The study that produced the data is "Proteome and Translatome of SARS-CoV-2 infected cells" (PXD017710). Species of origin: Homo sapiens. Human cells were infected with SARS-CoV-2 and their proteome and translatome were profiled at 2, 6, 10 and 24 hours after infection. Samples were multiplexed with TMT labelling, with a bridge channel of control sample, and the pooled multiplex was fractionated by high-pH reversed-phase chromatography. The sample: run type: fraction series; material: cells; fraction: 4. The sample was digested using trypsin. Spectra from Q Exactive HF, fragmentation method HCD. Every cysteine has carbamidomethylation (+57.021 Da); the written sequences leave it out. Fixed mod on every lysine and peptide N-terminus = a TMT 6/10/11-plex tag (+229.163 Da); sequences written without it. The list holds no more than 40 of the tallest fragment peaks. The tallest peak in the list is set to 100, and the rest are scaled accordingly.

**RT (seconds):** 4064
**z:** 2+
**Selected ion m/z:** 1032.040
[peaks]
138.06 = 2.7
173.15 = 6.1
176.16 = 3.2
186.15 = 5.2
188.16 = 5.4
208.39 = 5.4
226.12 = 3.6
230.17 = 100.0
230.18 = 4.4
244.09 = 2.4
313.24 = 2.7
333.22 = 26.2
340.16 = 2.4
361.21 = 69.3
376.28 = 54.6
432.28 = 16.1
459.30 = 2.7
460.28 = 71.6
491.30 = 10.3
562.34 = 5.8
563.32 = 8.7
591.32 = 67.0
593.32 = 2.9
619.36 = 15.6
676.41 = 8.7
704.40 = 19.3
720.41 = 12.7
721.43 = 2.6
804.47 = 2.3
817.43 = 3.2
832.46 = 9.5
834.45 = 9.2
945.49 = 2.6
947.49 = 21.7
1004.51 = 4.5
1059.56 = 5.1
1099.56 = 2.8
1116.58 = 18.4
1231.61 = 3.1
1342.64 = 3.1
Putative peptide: MVMIQDGPQNTGADK 0.99
Bonds covered: 13 of 14 | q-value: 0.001 | Protein: Far upstream element-binding protein 1 (FUBP1, Q96AE4) | Protein positions: 219-233 | Organism: Homo sapiens
Peaks accounted for: 226.12 = int PQ; 230.17 = whole tag; 244.09 = int QD; 333.22 = a1; 340.16 = int PQN; 361.21 = b1; 376.28 = y1; 432.28 = a2; 460.28 = b2; 491.30 = y2; 562.34 = y3; 563.32 = a3; 591.32 = b3; 619.36 = y4; 676.41 = a4; 704.40 = b4; 720.41 = y5; 804.47 = a5; 817.43 = y6-NH3; 832.46 = b5; 834.45 = y6; 945.49 = y7-NH3; 947.49 = b6; 1004.51 = b7; 1059.56 = y8; 1099.56 = y9-NH3; 1116.58 = y9; 1231.61 = y10; 1342.64 = y11-NH3